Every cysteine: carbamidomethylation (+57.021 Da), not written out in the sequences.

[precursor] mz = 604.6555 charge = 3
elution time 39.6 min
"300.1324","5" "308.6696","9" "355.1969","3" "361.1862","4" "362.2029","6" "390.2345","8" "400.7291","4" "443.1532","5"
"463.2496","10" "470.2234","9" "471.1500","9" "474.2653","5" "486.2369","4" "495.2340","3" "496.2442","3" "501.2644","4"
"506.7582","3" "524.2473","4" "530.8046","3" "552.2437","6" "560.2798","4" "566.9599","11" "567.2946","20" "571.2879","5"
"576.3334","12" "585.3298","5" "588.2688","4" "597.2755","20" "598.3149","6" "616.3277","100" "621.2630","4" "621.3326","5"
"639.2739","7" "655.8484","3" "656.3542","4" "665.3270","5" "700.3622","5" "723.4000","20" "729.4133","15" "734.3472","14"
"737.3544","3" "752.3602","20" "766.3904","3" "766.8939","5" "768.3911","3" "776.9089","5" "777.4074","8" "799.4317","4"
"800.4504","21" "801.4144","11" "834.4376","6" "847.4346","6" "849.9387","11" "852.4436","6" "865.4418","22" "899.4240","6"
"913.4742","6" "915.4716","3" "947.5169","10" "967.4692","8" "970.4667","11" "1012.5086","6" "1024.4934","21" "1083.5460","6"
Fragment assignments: 390.2345 (y3), 616.3277 (y5), 308.6696 (y5 2+), 729.4133 (y6), 800.4504 (y7), 400.7291 (y7 2+), 947.5169 (y8), 474.2653 (y8 2+), 530.8046 (y9 2+), 655.8484 (y11 2+), 801.4144 (y14 2+), 849.9387 (y15 2+), 566.9599 (y15 3+), 665.3270 (b6), 752.3602 (b7), 865.4418 (b8), 1012.5086 (b9), 1083.5460 (b10), 501.2644 (y4-H2O), 598.3149 (y5-H2O), 734.3472 (b7-H2O), 847.4346 (b8-H2O), 355.1969 (internal-PEK), 470.2234 (internal-PEKD), 552.2437 (internal-PAGYY), 639.2739 (internal-PAGYYS), 567.2946 (y15 3+ isotope), 656.3542 (y11 2+ isotope)
Shortlist:
#1 IPAGYYSLFAIPEKDK	near certain
Elemental formula: C87H130N18O24; Calculated mass: 1810.9505 Da; Error: -3.2 ppm; Intensity explained: 59%; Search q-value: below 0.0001; Measured neutral mass: 1810.945 Da
Apparently also in the isolation window: FLNNALNLNVDFYKK (3+, m/z 604.99): 560.2798 (b5), 700.3622 (y5), 799.4317 (y6), 913.4742 (y7)

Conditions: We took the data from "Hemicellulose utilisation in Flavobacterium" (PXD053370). The sample derives from Flavobacterium sp. F52. Sample details: strain: DSM2064 (UW101); material: whole cells; medium: minimal A medium with xyloglucan. The digesting enzyme was trypsin. Instrument: Orbitrap Fusion.